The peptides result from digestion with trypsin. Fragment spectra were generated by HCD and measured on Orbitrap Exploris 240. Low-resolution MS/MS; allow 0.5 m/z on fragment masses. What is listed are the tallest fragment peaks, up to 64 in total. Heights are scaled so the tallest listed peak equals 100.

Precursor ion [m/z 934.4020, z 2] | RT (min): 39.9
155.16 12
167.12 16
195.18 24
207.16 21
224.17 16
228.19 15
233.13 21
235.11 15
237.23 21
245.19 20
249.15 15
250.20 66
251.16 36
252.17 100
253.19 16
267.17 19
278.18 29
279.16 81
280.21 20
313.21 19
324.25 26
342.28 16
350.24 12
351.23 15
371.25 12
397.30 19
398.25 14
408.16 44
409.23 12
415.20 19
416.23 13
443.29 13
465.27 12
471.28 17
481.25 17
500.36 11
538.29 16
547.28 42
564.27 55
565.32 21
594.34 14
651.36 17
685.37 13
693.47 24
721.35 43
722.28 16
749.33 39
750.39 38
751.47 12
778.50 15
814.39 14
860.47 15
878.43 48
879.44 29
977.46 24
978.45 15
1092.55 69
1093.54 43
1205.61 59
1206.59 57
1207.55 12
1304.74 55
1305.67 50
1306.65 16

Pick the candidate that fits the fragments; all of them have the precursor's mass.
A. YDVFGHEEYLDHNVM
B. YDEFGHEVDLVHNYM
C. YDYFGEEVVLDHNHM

B, namely YDEFGHEVDLVHNYM. The b and y ion matches total 4 for A, 12 for B and 4 for C.

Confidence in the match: 99%
Peak assignments: y2 (313.21), y4 (564.27), b2 (279.16), b3 (408.16), b6 (749.33), b7 (878.43), b8 (977.46), b9 (1092.55), b10 (1205.61), b11 (1304.74), b13++ (778.50), b5-H2O (594.34), a6 or b12++ (721.35), y4 iso1 (565.32), b7 iso1 (879.44), b8 iso1 (978.45), b9 iso1 (1093.54), b10 iso1 (1206.59), b11 iso1 (1305.67)